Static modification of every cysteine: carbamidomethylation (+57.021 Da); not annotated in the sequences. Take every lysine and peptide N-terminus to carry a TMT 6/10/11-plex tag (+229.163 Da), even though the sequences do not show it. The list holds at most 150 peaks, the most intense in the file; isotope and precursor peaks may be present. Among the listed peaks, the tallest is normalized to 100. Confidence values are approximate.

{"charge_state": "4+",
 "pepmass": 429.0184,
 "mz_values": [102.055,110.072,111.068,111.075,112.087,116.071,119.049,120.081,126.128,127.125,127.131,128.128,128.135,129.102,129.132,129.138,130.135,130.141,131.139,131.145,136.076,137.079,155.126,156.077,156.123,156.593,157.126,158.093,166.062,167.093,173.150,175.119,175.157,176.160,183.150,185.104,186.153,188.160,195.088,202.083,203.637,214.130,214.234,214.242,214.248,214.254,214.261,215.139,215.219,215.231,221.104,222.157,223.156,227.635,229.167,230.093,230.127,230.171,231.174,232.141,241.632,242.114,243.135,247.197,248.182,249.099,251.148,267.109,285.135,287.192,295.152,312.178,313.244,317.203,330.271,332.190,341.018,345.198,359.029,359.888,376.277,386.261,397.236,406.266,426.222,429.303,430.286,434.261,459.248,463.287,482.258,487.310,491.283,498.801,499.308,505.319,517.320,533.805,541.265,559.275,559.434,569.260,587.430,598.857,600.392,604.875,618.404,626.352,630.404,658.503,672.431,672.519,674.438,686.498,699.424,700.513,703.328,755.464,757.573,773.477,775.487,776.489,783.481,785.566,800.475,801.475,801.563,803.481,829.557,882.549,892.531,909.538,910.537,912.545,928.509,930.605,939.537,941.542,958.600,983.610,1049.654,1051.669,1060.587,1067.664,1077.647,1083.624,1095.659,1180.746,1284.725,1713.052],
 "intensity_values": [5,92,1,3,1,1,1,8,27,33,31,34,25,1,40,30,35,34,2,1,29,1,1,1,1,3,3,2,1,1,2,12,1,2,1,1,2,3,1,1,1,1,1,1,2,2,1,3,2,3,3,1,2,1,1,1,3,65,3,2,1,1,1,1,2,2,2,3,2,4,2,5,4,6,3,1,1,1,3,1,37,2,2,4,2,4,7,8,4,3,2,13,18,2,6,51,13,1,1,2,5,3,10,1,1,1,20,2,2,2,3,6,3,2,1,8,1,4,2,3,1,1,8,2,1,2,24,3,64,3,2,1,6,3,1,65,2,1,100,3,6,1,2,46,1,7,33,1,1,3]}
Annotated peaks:
mz,ion
376.277,y1
505.319,y2
618.404,y3
755.464,y4
587.430,b1
700.513,b2
829.557,b3
958.600,b4
1095.659,b5
604.875,b6 2+
487.310,y2-H2O
600.392,y3-H2O
1077.647,b5-H2O
559.434,a1
672.519,a2
801.563,a3
930.605,a4
1067.664,a5
1713.052,parent
215.139,internal-LE-CO
243.135,internal-LE
249.099,internal-EH-H2O
267.109,internal-EH
102.055,imm. E
110.072,imm. H
230.171,intact tag
126.128,reporter
127.125,reporter
127.131,reporter
128.128,reporter
128.135,reporter
129.132,reporter
129.138,reporter
130.135,reporter
130.141,reporter
131.139,reporter
131.145,reporter
111.075,imm. H isotope
231.174,intact tag isotope
Candidate: KLEEHLEK [0.99]
PTMs: only the fixed ones
Calculated monoisotopic mass: 1712.0441 Da
Error: +0.2 ppm
Matched intensity: 75%
Cleavages seen: 7 of 7
Observed mass: 1712.044 Da
Order taken from the database: none

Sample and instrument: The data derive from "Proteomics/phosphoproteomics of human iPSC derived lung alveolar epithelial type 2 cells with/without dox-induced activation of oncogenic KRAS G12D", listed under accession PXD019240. organism=Homo sapiens. Sample conditions: strain: iPSC line with NKX2-1 GFP and SFTPC tdTomato reporters; material: iPSC-derived alveolar epithelial type 2 cells; genotype: doxycycline-inducible KRAS G12D in AAVS1; extract: whole proteome; tmt mix: doxycycline vs vehicle. Enzyme: trypsin. Tandem mass spectra were obtained on Q Exactive HF-X. Peaks come from MaxQuant's processed lists, in which most multiply charged fragments are given as 1+.